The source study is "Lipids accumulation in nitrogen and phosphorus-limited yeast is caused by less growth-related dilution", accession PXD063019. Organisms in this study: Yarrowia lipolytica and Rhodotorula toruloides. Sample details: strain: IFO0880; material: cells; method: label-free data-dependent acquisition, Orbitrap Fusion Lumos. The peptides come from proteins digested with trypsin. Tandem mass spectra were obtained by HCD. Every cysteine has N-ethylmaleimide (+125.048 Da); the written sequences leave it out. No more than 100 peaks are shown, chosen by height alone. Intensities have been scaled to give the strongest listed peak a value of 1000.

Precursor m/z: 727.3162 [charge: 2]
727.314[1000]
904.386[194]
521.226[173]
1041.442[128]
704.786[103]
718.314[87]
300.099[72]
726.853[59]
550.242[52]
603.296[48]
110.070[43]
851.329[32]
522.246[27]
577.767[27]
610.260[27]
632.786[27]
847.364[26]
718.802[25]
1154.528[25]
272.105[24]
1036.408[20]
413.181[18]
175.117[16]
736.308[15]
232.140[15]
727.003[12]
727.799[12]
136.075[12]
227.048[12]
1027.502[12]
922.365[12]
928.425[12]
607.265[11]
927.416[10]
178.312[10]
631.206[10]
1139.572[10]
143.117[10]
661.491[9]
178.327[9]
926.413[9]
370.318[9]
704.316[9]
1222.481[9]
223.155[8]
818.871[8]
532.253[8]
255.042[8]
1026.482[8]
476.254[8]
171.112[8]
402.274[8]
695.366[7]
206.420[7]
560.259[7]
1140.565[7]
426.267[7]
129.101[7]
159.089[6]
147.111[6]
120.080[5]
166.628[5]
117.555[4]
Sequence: CALHGEDANWGR
Conf.: 0.99
Close rivals: -
Chemical formula: C61H88N20O20S; Error: -1.8 ppm; Matched intensity: 81%; Bonds covered: 10 of 11; Stretches of unproven order: C1-A2
Ions assigned: y1 (175.117); y2 (232.140); y4 (532.253); y5 (603.296); y6 (718.314); y7 (847.364); y8 (904.386); y9 (1041.442); y9(2+) (521.226); y10 (1154.528); y10(2+) (577.767); b2 (300.099); b3 (413.181); b4 (550.242); b5 (607.265); b6 (736.308); b7 (851.329); b8 (922.365); b9 (1036.408); b10 (1222.481); a2 (272.105); a4 (522.246); precursor-NH3(2+) (718.802); precursor(2+) (727.314); immonium H (110.070); immonium W (159.089)